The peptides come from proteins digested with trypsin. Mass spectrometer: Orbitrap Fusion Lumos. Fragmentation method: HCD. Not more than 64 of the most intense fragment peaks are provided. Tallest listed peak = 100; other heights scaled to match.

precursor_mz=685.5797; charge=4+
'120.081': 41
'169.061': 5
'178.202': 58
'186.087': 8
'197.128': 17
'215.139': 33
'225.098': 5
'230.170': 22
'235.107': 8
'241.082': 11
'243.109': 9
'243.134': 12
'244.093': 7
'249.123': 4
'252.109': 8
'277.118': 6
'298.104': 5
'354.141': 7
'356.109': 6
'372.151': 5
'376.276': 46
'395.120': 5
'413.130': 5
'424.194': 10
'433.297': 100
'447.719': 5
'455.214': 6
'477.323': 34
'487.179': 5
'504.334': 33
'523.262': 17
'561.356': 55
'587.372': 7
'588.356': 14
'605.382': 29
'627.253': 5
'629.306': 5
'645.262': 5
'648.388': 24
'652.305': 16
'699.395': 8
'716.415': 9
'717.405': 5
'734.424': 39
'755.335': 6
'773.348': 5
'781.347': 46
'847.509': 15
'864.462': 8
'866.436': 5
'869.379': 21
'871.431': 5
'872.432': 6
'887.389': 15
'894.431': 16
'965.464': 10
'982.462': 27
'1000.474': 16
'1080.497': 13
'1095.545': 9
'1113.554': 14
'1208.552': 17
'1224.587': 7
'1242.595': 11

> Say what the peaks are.
y1 at 376.276 | y2 at 433.297 | y3 at 504.334 | y4 at 561.356 | y5 at 648.388 | y7 at 864.462 | b2 at 243.134 | b6 at 773.348 | b7 at 887.389 | b8 at 1000.474 | b9 at 1113.554 | b10 at 1242.595 | y6-H2O at 717.405 | b4-H2O at 455.214 | b6-H2O at 755.335 | b7-H2O at 869.379 | b8-H2O at 982.462 | b9-H2O at 1095.545 | b10-H2O at 1224.587 | a2 at 215.139 | int(GQ) at 186.087 | int(GGQ) at 243.109 | int(EGG) at 244.093 | int(FE-CO) at 249.123 | int(HN) at 252.109 | int(FE) at 277.118 | int(EGGQ) at 372.151 | imm(F) at 120.081 | whole tag at 230.170

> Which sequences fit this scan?
#1 EIETYHNLLEGGQEDFESSGAGK(+229.16), high

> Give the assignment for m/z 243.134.
Ion b2 is the peak at m/z 243.134: the first 2 residues (EI), charge 1+.

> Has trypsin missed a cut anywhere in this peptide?
Zero missed sites.

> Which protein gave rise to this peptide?
Keratin, type I cytoskeletal 9 (KRT9, P35527, Homo sapiens), residues 450 to 472.